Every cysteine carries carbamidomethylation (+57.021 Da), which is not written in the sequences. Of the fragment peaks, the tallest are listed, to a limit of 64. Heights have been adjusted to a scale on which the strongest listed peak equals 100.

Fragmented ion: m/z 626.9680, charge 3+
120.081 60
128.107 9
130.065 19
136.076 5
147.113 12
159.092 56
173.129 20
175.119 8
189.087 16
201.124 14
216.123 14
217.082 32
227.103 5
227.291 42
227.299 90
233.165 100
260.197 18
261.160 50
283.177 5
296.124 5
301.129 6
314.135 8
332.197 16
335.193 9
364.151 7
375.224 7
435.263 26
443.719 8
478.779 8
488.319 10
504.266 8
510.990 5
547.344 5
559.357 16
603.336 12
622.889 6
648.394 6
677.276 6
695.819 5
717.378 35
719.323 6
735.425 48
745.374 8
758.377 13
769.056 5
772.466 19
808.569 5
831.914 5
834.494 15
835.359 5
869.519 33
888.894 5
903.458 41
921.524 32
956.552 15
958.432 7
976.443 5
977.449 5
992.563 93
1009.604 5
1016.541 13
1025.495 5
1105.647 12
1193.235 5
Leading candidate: SEFPESWLWNVEDLK
Chance of being right: 99%
Other possibilities: nothing close
Mass error: -0.7 ppm
Share of listed intensity explained: 32%
Cleavages seen: 11 of 14
Protein: Complement C3 (C3, P01024)
Protein positions: 765-779
Order taken from the database: S1-E2, P4-S6
Ion assignments: 120.081 -> Imm-F | 147.113 -> y1 | 159.092 -> Imm-W | 189.087 -> a2 | 217.082 -> b2 | 260.197 -> y2 | 296.124 -> int(PES-18) | 314.135 -> int(PES) | 364.151 -> b3 | 375.224 -> y3 | 443.719 -> y7-17(2+) | 504.266 -> y4 | 603.336 -> y5 | 677.276 -> b6 | 717.378 -> y6 | 758.377 -> y12(2+) | 831.914 -> y13(2+) | 903.458 -> y7 | 958.432 -> b8-18 | 976.443 -> b8 | 977.449 -> b8 13C | 1016.541 -> y8
Likely co-fragmented peptide: FLASVSTVLTSK, 2+, precursor 626.86. Ions: 261.160 -> b2 | 332.197 -> b3 | 335.193 -> y3 | 547.344 -> y5 | 648.394 -> y6 | 735.425 -> y7 | 834.494 -> y8 | 921.524 -> y9 | 992.563 -> y10 | 1105.647 -> y11

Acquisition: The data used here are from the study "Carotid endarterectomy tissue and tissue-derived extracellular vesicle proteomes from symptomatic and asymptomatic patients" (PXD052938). The sample was prepared from Homo sapiens. The protease here was trypsin. Instrument = Orbitrap Exploris 480; fragmentation = HCD.